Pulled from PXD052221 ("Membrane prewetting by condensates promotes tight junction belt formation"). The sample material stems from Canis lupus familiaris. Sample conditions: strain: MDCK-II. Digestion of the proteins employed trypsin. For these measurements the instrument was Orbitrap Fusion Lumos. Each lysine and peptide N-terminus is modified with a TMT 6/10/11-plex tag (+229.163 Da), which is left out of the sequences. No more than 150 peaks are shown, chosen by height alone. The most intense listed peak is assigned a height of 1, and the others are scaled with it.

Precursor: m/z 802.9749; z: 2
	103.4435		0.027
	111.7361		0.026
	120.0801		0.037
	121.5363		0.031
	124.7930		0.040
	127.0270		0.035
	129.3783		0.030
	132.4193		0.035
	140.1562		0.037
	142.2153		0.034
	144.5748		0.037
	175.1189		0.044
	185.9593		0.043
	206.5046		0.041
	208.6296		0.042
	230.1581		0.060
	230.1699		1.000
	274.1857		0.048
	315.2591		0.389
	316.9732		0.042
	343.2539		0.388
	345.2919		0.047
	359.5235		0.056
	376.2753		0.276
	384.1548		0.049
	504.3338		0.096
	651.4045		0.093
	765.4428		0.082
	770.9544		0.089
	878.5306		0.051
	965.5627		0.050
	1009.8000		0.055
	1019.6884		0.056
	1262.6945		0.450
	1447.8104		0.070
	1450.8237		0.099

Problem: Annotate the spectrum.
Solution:
376.2753  y_1
504.3338  y_2
651.4045  y_3
765.4428  y_4
878.5306  y_5
965.5627  y_6
1262.6945  y_9
343.2539  b_1
315.2591  a_1
120.0801  imm(F)
230.1699  cleaved tag

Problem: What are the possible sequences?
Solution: IPEASLNFQK
Match confidence: 0.99

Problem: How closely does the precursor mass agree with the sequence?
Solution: The computed m/z is 802.9742; the error is therefore +0.8 ppm.

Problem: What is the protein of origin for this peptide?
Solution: Centrosomal protein 170B (CEP170B, A0A8I3S2V2), residues 1502 to 1511 (not unique: other genes encoding it, 2).

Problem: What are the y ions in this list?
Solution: y1, y2, y3, y4, y5, y6 and y9.